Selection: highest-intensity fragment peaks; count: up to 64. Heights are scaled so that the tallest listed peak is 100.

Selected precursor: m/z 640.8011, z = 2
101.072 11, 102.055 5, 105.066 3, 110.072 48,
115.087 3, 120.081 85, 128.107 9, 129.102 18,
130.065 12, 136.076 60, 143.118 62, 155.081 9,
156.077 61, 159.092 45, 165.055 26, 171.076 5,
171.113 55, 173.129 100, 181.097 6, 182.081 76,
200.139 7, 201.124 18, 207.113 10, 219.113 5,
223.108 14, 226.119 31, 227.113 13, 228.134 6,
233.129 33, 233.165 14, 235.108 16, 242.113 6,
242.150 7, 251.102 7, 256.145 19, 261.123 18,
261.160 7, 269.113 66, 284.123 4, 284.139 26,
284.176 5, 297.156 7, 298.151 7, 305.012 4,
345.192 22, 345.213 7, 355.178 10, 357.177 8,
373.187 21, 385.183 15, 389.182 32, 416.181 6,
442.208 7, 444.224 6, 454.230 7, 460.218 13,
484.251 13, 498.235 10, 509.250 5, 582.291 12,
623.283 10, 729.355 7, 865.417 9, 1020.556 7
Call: AVADPWPGAFSY, 99%
Molecular formula: C62H81N13O17
Calculated monoisotopic mass: 1279.5873 Da
Mass error: +0.2 ppm
Explained intensity: 45%
Bonds covered: 7 of 11
Peptide ends: one end was not made by the enzyme
Residues whose order the peaks leave open: A1-V2, W6-A9
Annotation: y1+ (182.081); y2+ (269.113); y3+ (416.181); b2+ (171.113); b3+ (242.150); b4+ (357.177); b5+ (454.230); b9+ (865.417); y2-H2O+ (251.102); y6-H2O+ (623.283); a2+ (143.118); internal PGA (226.119); internal ADP (284.123); internal PGAF (373.187); internal PGAFS (460.218); internal PWPGA (509.250); imm F (120.081); imm Y (136.076); imm W (159.092)

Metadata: Proteolysis: trypsin. Note that the data were acquired on Q Exactive HF with HCD fragmentation.